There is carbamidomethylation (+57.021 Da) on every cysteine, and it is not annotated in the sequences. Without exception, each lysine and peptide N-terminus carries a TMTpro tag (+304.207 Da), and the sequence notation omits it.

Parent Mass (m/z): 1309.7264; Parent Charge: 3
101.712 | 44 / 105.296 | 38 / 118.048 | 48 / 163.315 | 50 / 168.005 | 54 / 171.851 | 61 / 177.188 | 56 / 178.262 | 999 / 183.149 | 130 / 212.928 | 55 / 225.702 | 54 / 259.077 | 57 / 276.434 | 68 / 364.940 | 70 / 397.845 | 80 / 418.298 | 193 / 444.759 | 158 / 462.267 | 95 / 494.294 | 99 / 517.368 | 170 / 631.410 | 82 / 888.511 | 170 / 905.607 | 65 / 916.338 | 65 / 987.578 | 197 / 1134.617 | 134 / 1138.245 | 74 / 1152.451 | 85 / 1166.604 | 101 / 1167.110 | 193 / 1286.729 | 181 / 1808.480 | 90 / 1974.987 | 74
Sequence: LVNQEVLADPLVPPQLTIKDFYM[Oxidation]TDSISR (good, 90%)
Modified residues: oxidation on M23; Calculated monoisotopic mass: 3926.1360 Da; Error: +5.4 ppm; Matched intensity: 37%; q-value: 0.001; From protein: NADH-ubiquinone oxidoreductase 75 kDa subunit, mitochondrial (Ndufs1, Q91VD9); Protein's organism: Mus musculus; Measured neutral mass: 3926.157 Da; Stretches of unproven order: Q4-E5, L7-D9, P10-V12, P13-D25, S26-R29
Fragment assignments: {"987.578": "b6+", "418.298": "b1+", "1167.110": "y17++ 13C", "1286.729": "b9+", "517.368": "b2+", "888.511": "b5+", "1134.617": "y17-CH4SO++", "1166.604": "y17++", "462.267": "y4+", "631.410": "b3+"}

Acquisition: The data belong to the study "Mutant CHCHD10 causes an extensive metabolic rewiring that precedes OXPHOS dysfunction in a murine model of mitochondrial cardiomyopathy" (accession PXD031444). This sample is of Mus musculus origin. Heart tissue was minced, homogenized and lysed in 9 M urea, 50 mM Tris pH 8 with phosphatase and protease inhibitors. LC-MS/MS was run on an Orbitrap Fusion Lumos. Conditions of this sample: material: heart. Enzymatic digestion was performed using trypsin. Fragmentation was carried out by HCD, with Orbitrap Fusion Lumos as the instrument.